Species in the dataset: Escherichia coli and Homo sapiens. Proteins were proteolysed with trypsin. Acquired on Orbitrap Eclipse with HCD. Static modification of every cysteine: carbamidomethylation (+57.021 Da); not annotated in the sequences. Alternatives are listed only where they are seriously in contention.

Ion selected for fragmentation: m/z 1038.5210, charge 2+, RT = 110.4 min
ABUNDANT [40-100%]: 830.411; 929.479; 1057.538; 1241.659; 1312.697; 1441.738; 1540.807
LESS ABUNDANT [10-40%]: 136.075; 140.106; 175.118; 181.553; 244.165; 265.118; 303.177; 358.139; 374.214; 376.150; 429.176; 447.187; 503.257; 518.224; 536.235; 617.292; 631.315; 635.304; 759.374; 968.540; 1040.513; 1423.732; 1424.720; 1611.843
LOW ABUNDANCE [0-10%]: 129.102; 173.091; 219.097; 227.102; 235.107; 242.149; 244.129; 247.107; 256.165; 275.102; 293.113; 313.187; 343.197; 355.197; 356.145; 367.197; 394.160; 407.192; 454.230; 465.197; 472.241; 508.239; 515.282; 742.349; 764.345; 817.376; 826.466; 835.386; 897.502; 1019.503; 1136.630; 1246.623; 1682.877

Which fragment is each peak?
* 136.075 = Y immonium
* 173.091 = int TA
* 175.118 = y1
* 242.149 = int AAV
* 244.129 = int TAA
* 256.165 = int AK(+56.03)
* 265.118 = a2
* 275.102 = b2-18
* 293.113 = b2
* 303.177 = y2
* 313.187 = int K(+56.03)Q
* 343.197 = int TAAV
* 374.214 = y3
* 376.150 = b3-18
* 394.160 = b3
* 407.192 = int YTAA
* 447.187 = b4-18
* 465.197 = b4
* 503.257 = y4
* 508.239 = a5
* 518.224 = b5-18
* 536.235 = b5
* 617.292 = b6-18
* 631.315 = y5
* 635.304 = b6
* 742.349 = y6-17
* 759.374 = y6
* 764.345 = b7
* 817.376 = b8-18
* 830.411 = y7
* 835.386 = b8
* 929.479 = y8
* 1019.503 = b9
* 1040.513 = y9-17
* 1057.538 = y9
* 1241.659 = y10
* 1246.623 = b11
* 1312.697 = y11
* 1423.732 = y12-18
* 1424.720 = y12-17
* 1441.738 = y12
* 1540.807 = y13
* 1611.843 = y14
* 1682.877 = y15

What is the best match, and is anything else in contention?
EYTAAVEAK(+56.03)QVAQQEAQR - fairly confident, 90%

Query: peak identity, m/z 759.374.
The peak at m/z 759.374 comes from y6, that is, the last 6 residues (QQEAQR), charge 1+.

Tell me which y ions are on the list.
y1, y2, y3, y4, y5, y6, y7, y8, y9, y10, y11, y12, y13, y14 and y15.

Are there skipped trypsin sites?
None.